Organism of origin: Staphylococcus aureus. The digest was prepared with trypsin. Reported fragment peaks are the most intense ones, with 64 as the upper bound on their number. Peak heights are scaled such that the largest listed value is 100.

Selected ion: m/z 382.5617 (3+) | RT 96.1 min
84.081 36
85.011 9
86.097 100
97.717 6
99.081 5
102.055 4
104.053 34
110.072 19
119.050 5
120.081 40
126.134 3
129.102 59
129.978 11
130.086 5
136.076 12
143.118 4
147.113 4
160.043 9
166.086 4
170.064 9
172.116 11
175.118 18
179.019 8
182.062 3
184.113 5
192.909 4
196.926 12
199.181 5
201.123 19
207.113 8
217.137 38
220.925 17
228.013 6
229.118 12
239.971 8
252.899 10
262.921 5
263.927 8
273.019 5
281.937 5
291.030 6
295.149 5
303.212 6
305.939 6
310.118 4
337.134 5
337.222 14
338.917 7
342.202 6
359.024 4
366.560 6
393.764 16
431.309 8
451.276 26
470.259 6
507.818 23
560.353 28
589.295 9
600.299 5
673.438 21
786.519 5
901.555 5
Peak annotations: 175.12 -> y1 | 303.21 -> y2 | 431.31 -> y3 | 560.35 -> y4 | 673.44 -> y5 | 337.22 -> y5++ | 786.52 -> y6 | 393.76 -> y6++ | 901.56 -> y7 | 451.28 -> y7++ | 507.82 -> y8++ | 217.14 -> a2 | 201.12 -> int ID-CO | 229.12 -> int ID | 342.20 -> int IDI | 84.08 -> K-NH3 immonium | 86.10 -> L/I immonium | 102.06 -> E immonium | 104.05 -> M immonium
Potential peptides:
- MIDIIEKKR (0.99)
PTMs: none
Formula: C50H92N14O14S
Precursor mass error: -0.5 ppm
Share of listed intensity explained: 52%
Protein's organism: Staphylococcus aureus
Precursor neutral mass: 1144.663 Da
Order not shown by the fragments: none